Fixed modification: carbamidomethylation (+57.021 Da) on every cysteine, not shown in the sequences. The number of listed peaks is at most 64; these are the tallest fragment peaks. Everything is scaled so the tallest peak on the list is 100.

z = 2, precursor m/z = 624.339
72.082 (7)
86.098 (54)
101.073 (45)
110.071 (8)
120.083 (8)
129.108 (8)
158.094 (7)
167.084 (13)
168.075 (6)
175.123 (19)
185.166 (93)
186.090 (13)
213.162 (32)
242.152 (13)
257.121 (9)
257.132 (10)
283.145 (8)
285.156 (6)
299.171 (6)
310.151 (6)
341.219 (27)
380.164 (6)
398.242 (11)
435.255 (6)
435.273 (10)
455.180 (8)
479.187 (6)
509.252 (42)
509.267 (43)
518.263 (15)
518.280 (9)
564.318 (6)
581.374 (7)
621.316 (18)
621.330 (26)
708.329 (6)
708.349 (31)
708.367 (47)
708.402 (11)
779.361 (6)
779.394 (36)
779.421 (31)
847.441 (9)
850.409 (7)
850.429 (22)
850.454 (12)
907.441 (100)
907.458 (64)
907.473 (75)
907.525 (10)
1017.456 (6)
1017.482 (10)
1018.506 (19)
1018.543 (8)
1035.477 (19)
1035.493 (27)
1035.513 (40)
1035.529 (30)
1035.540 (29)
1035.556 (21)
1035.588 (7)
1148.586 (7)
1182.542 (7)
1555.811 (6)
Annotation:
185.166,a2
907.458,y9
86.098,immonium L/I
708.367,y6
509.252,y10-H2O²⁺
779.394,y7
213.162,b2
1035.529,y10
341.219,b3
621.330,y5
1018.506,y10-NH3
518.263,y10²⁺
242.152,int. IQ
850.454,y8
398.242,b4
435.273,y3
120.083,immonium F
72.082,immonium V
158.094,y1-NH3
1148.586,y11
564.318,y4
299.171,int. IQG
Ranked matches:
#1 VIQGAASGEFLR 99%
Modifications: none
Formula: C55H90N16O17
Precursor neutral mass: 1246.663 Da

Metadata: Derived from Streptomyces globisporus. Streptomyces isolates from the rhizosphere of wild medicinal plants are screened for novel bioactive compounds, with shotgun proteomics used to support discovery and characterization. Isolates were grown in ISP-4 broth for three days and their intracellular proteins were profiled. Sample details: material: mycelium; setting: rhizosphere isolate of wild medicinal plants; medium: ISP-4 broth; time: 3 days growth; extract: intracellular proteins, tryptic digest. The proteins had been digested by trypsin. Acquisition was done on TripleTOF 5600.